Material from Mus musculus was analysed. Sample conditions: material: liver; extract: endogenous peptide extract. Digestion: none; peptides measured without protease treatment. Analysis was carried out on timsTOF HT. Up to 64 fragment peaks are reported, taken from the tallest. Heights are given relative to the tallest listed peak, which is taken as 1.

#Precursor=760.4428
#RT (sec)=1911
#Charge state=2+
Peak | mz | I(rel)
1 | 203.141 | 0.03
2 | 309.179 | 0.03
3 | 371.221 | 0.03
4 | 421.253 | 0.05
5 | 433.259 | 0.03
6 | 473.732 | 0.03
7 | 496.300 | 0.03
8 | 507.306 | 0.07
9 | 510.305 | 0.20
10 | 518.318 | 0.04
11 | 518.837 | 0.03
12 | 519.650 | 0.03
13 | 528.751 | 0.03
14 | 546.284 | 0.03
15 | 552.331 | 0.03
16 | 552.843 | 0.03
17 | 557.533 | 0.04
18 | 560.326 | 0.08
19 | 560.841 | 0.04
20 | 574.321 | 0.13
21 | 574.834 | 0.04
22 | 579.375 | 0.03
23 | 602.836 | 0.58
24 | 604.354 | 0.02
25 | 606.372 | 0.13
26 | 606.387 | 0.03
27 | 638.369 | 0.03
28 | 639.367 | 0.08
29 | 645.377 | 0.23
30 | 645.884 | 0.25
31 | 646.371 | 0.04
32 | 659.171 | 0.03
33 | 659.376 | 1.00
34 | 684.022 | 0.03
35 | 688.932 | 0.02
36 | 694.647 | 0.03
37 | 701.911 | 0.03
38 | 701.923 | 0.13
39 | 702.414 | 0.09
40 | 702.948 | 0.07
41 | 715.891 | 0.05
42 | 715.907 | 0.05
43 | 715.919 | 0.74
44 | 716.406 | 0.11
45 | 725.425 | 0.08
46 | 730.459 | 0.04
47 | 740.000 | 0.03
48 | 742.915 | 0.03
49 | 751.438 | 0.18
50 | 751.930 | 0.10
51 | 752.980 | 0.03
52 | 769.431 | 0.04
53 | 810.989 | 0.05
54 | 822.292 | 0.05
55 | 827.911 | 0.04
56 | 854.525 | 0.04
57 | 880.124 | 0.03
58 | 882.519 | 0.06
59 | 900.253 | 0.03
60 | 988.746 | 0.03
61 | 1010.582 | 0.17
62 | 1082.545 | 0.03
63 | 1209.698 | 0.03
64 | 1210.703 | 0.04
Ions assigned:
203.141  y2
510.305  y5
638.369  y6
751.438  y7
1209.698  y11
507.306  b5
606.372  b6
769.431  b7
882.519  b8
1010.582  b9
574.321  b10++
602.836  b11++
659.376  b12++
715.919  b13++
433.259  b8-NH3++
854.525  a8
751.930  precursor-NH3++
421.253  int HGLL
1210.703  y11 13C
Sequences that fit: {"GPRPVVYLQHGLLA": "almost certain, 99%"}
Monoisotopic mass: 1518.8671 Da
Explained intensity: 61%
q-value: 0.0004
Protein match: Lysosomal acid lipase/cholesteryl ester hydrolase (Lipa, Q9Z0M5)
Residues: 75-88
Order taken from the database: G1-R3, P4-V5